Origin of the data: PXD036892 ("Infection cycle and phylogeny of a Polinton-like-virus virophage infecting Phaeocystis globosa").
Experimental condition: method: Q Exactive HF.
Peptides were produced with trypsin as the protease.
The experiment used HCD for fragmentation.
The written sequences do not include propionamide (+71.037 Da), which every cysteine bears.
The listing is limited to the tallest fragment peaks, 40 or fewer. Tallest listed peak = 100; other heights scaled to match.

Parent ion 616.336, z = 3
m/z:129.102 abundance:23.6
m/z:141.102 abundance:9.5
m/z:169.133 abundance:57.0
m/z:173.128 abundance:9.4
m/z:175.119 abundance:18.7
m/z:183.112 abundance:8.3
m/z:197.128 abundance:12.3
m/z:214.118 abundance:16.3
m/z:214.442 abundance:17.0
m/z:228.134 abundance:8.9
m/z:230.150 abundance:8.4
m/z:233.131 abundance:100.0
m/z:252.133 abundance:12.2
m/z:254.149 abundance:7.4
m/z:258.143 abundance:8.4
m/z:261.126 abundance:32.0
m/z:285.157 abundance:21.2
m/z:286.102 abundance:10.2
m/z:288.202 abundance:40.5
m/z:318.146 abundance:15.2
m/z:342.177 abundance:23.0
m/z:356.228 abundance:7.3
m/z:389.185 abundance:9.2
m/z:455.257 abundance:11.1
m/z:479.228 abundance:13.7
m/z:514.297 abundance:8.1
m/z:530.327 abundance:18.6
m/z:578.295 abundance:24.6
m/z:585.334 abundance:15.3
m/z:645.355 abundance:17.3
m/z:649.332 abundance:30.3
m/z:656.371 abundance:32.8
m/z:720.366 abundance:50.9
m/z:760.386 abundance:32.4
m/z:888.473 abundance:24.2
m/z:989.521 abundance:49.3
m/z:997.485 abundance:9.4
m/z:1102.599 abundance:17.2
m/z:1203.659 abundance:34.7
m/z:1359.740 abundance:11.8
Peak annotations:
175.119,y1
288.202,y2
530.327,y4
645.355,y5
760.386,y6
888.473,y7
989.521,y8
1102.599,y9
1203.659,y10
1359.740,y12
261.126,b2
318.146,b3
389.185,b4
197.128,b2-CH4SO
254.149,b3-CH4SO
233.131,a2
228.134,internal GAV
230.150,internal TK
258.143,internal GVT
285.157,internal GAVG
Call: M[Oxidation]LGAVGVTLTKDDLELR [99%]
Mods: oxidation on M1
Molecular formula: C79H139N21O27S
Cleavages seen: 13 of 16
Observed mass: 1845.986 Da
Order taken from the database: M1-L2, G6-V7, L14-E15